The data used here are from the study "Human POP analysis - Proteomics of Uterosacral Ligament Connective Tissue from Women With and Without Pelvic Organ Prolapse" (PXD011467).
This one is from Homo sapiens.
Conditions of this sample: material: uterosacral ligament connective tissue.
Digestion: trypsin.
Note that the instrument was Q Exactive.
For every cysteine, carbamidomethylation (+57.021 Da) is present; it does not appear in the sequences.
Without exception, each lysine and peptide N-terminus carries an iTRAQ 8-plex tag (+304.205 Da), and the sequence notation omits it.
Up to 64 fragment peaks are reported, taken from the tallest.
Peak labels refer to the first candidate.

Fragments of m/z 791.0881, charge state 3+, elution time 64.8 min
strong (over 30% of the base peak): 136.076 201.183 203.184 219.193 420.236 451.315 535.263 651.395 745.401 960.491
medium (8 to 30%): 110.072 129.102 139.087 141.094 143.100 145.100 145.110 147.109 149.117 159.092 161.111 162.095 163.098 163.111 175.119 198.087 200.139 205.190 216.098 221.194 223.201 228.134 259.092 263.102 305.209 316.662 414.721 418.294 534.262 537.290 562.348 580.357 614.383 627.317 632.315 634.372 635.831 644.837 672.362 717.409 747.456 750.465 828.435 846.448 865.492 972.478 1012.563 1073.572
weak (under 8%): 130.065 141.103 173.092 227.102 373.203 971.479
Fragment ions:
305.209	cleaved tag
420.236	b1
451.315	y1
535.263	b2
562.348	y2-H2O
580.357	y2
632.315	b3
634.372	y3-NH3
651.395	y3
717.409	a4
745.401	b4
750.465	y4
828.435	b5-H2O
846.448	b5
865.492	y5
960.491	b6
1012.563	y6
1073.572	b7
Potential peptides:
#1 DDPLTNLNTAFDVAEK (0.99)
Mods: only the fixed ones
Calculated monoisotopic mass: 2370.2528 Da
Precursor error: -4.4 ppm
Cleavages seen: 13 of 15
Protein: Alpha-actinin-1 (ACTN1, P12814)
Residues: 199-214
Taxon: Homo sapiens
Neutral mass: 2370.242 Da
Residues the ladder does not order: N8-A10